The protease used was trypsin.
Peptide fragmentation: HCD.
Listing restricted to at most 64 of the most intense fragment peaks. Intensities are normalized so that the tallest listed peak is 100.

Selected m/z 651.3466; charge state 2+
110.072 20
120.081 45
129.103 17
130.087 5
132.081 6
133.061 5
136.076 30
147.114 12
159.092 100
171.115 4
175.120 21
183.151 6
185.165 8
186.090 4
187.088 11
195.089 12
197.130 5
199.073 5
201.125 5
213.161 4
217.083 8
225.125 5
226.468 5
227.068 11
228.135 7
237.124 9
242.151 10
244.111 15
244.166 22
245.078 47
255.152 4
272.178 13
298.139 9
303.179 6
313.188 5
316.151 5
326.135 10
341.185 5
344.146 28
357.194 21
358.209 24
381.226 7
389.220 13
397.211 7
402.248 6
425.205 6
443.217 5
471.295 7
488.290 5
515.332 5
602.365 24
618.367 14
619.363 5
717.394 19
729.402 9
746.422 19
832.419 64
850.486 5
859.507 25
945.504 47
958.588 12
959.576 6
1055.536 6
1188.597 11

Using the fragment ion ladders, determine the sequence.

Precursor m/z 651.3466, charge 2+, neutral mass 1300.679 Da.

y ladder as read from the C-terminus, with water plus a proton (19.018) as the base:
y1 175.120: +156.102 = R
y2 303.179: +128.059 = Q
y3 402.248: +99.069 = V
y4 515.332: +113.084 = L/I
y5 602.365: +87.033 = S
y6 717.394: +115.029 = D
y7 832.419: +115.025 = D
y8 945.504: +113.085 = L/I
y10 1188.597: +243.093 = a mass that would fit D + Q, or E + N, or G + W
Final y -> MH+: 113.09 = L/I

b-ion ladder, read starting at the N-terminus, from a single proton (1.007):
b2 171.115: +170.108 = a mass that would fit A + V, or G + L/I
b3 357.194: +186.079 = W

Across the two ladders, b 171.115 to the complement of y 1188.597: 57.02 = G

The matching sequence is LGWIDDSLVQR, which has a calculated mass of 1300.678 Da. These steps cannot tell L from I.

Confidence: 99%
Labelled peaks: 159.09 is immonium W, 171.12 is b2+, 175.12 is y1+, 298.14 is int(DSL-H2O), 303.18 is y2+, 316.15 is int(DSL), 344.15 is int(IDD), 357.19 is b3+, 402.25 is y3+, 515.33 is y4+, 602.37 is y5+, 717.39 is y6+, 832.42 is y7+, 945.50 is y8+, 1188.60 is y10+